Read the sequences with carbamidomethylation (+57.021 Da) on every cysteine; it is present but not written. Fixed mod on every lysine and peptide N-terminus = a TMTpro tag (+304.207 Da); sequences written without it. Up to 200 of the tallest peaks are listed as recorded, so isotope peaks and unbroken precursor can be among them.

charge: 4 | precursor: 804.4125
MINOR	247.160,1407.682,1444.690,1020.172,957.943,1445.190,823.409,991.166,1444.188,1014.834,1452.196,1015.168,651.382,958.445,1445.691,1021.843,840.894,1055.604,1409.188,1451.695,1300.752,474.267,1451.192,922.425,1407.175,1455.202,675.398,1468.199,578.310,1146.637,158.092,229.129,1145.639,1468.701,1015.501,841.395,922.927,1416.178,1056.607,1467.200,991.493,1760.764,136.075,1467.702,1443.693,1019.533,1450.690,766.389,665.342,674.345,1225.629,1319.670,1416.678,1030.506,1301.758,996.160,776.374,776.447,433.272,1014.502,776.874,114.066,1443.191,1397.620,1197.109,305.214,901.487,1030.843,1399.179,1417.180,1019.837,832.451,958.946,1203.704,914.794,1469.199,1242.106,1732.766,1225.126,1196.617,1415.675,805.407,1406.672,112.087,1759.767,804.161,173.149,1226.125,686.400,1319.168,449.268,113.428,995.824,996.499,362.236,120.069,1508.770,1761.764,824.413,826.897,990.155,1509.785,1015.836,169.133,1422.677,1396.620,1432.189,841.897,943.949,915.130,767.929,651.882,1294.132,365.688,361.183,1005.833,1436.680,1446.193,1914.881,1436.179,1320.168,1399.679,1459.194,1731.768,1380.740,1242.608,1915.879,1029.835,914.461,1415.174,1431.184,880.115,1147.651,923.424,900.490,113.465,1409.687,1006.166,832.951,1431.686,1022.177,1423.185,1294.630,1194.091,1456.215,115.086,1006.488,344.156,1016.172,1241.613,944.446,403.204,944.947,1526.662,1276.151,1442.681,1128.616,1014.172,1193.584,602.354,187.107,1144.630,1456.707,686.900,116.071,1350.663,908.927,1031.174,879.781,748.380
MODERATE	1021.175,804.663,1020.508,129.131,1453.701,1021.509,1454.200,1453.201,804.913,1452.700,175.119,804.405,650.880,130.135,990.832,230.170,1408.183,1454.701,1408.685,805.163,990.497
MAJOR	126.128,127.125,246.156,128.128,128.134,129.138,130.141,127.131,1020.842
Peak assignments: immonium R-NH3 = 112.09 | tag reporter = 126.13 | tag reporter = 127.13 | tag reporter = 127.13 | tag reporter = 128.13 | tag reporter = 128.13 | tag reporter = 129.13 | tag reporter = 129.14 | tag reporter = 130.14 | tag reporter = 130.14 | immonium Y = 136.08 | y(1)-NH3 = 158.09 | y(1) = 175.12 | y(2)-NH3 = 229.13 | y(2) = 246.16 | y(2)+i = 247.16 | whole tag = 305.21 | y(3)-NH3 = 344.16 | y(3) = 361.18 | b(1) = 362.24 | b(2) = 449.27 | y(4) = 474.27 | b(3) = 578.31 | y(8)(2+) = 602.35 | y(9)(2+) = 650.88 | y(9)(2+)+i = 651.38 | y(9)(2+)+2i = 651.88 | b(4) = 665.34 | y(6) = 674.35 | y(10)(2+) = 686.40 | y(10)(2+)+i = 686.90 | b(5)-H2O = 748.38 | b(5) = 766.39 | y(11)(2+) = 767.93 | b(12)(2+) = 776.37 | b(12)(2+)+i = 776.87 | b(6) = 823.41 | b(6)+i = 824.41 | y(12)(2+) = 832.45 | y(12)(2+)+i = 832.95 | b(13)(2+) = 840.89 | b(13)(2+)+i = 841.40 | b(13)(2+)+2i = 841.90 | y(21)(3+) = 879.78 | y(21)(3+)+i = 880.12 | b(20)(3+) = 914.46 | b(20)(3+)+i = 914.79 | b(20)(3+)+2i = 915.13 | b(14)(2+) = 922.43 | b(14)(2+)+i = 922.93 | b(14)(2+)+2i = 923.42 | b(15)(2+) = 957.94 | b(15)(2+)+i = 958.45 | b(15)(2+)+2i = 958.95 | b(22)(3+) = 990.50 | b(22)(3+)+i = 990.83 | b(22)(3+)+2i = 991.17 | b(22)(3+)+3i = 991.49 | b(23)(3+) = 1014.17 | b(23)(3+)+i = 1014.50 | b(23)(3+)+2i = 1014.83 | b(23)(3+)+3i = 1015.17 | b(8) = 1019.53 | y(18)(2+) = 1196.62 | y(18)(2+)+i = 1197.11 | y(8) = 1203.70 | y(19)(2+) = 1225.13 | y(19)(2+)+i = 1225.63 | y(19)(2+)+2i = 1226.13 | y(9) = 1300.75 | y(9)+i = 1301.76 | y(21)(2+) = 1319.17 | y(21)(2+)+i = 1319.67 | y(21)(2+)+2i = 1320.17 | b(15) = 1914.88 | b(15)+i = 1915.88
Suggested sequence: GSESTGPVTCRDEYAPPKAELDAR [high, 99%]
Formula: C124[13C]14H222N34[15N]4O47S; Bond coverage: 17 of 23; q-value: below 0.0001; Organism: Homo sapiens

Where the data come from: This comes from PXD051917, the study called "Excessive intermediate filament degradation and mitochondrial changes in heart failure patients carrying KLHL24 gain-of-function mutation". Organism of origin: Homo sapiens. Cardiomyocytes were lysed in SDS, reduced, alkylated, digested with trypsin, labelled with TMTpro, pooled and split into 20 high-pH fractions. FFPE heart tissue was digested label-free. Both were run on nanoLC C18 with Orbitrap Exploris 480 DDA. The peptides come from proteins digested with trypsin. Spectra from Orbitrap Exploris 480, fragmentation method HCD.